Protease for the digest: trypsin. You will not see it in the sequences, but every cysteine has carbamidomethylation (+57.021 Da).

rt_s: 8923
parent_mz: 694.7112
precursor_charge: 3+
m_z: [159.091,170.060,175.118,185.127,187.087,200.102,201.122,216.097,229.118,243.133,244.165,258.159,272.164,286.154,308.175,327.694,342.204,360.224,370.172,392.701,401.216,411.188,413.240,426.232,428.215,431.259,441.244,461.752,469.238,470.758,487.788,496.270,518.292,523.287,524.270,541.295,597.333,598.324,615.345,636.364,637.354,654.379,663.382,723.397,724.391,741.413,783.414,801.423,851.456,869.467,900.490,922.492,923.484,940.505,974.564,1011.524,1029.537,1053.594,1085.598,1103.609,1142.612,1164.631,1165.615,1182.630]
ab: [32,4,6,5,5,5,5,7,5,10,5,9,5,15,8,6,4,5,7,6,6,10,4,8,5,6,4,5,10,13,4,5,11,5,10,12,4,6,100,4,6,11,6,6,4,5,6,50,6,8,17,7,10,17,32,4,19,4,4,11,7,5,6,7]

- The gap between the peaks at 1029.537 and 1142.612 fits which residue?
  Here the gap is 113.075, a match for leucine or isoleucine (L/I) with its residue mass of 113.084.

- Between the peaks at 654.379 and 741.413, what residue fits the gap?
  The spacing comes out at 87.034. That corresponds to serine (S), residue mass 87.032.

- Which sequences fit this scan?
  QALDLLSQALEVWPSANVK (0.99)

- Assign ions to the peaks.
  360.224 y3, 431.259 y4, 518.292 y5, 615.345 y6, 308.175 y6²⁺, 801.423 y7, 401.216 y7²⁺, 900.490 y8, 1029.537 y9, 1142.612 y10, 200.102 b2, 428.215 b4, 541.295 b5, 654.379 b6, 741.413 b7, 869.467 b8, 940.505 b9, 1053.594 b10, 1182.630 b11, 597.333 y6-H2O, 598.324 y6-NH3, 783.414 y7-H2O, 392.701 y7-NH3²⁺, 1011.524 y9-H2O, 411.188 b4-NH3, 523.287 b5-H2O, 524.270 b5-NH3, 636.364 b6-H2O, 637.354 b6-NH3, 723.397 b7-H2O, 724.391 b7-NH3, 851.456 b8-H2O, 922.492 b9-H2O, 923.484 b9-NH3, 1164.631 b11-H2O, 1165.615 b11-NH3, 185.127 AL internal, 201.122 LS internal, 216.097 SQ internal, 229.118 LD internal, 243.133 LE internal, 258.159 VW-CO internal, 286.154 VW internal, 342.204 LDL internal, 370.172 PSAN internal, 413.240 ALDL internal, 469.238 PSANV internal, 159.091 imm(W)

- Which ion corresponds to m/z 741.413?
  m/z 741.413 corresponds to b7, i.e. the first 7 residues (QALDLLS), charge 1+.